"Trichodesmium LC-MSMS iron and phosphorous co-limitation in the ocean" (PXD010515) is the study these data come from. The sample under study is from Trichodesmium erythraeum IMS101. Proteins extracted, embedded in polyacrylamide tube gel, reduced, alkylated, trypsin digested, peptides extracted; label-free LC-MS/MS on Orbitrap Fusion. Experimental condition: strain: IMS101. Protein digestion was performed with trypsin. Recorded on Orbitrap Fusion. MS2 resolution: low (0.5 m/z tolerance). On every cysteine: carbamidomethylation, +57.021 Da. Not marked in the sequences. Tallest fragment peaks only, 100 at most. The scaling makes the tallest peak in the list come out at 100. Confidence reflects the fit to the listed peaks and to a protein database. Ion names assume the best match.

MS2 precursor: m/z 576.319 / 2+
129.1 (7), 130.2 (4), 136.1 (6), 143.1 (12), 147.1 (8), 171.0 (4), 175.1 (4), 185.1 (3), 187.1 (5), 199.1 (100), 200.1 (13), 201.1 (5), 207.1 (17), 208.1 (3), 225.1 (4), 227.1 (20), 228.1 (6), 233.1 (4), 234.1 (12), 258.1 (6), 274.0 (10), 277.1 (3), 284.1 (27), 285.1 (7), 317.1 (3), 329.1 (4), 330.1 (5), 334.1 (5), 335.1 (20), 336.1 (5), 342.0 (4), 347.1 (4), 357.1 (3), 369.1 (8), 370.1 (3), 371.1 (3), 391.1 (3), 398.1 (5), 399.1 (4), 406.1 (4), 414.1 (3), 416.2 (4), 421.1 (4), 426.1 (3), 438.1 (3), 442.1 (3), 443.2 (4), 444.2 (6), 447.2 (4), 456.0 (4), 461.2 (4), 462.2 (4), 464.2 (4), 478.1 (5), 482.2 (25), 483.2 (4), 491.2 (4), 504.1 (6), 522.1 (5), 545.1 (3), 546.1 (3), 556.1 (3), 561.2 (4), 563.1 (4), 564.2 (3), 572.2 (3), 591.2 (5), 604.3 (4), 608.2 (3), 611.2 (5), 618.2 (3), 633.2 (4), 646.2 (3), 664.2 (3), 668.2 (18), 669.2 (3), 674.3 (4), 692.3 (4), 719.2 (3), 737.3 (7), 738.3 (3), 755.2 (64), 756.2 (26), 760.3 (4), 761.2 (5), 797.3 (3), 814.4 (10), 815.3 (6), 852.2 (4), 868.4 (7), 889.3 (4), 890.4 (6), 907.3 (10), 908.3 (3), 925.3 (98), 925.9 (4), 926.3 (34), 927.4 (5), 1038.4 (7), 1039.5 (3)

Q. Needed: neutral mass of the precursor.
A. By the relation M = (m/z − 1.00728) × 2, M is 1150.623 Da.

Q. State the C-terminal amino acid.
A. Lysine, i.e. K.

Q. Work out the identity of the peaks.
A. 147.1 y1; 234.1 y2; 335.1 y3; 482.2 y4; 611.2 y5; 668.2 y6; 755.2 y7; 868.4 y8; 925.3 y9; 1038.4 y10; 227.1 b2; 284.1 b3; 129.1 y1-H2O; 317.1 y3-H2O; 464.2 y4-H2O; 737.3 y7-H2O; 907.3 y9-H2O; 199.1 a2; 369.1 y7-H2O^2 or a4; 483.2 y4 iso1; 669.2 y6 iso1; 756.2 y7 iso1; 1039.5 y10 iso1

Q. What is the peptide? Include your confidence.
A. LIGISGEFTSK
Confidence: very strong

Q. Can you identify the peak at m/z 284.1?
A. m/z 284.1, ion b3, the first 3 residues (LIG), charge 1+.

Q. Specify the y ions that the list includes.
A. y1, y2, y3, y4, y5, y6, y7, y8, y9 and y10.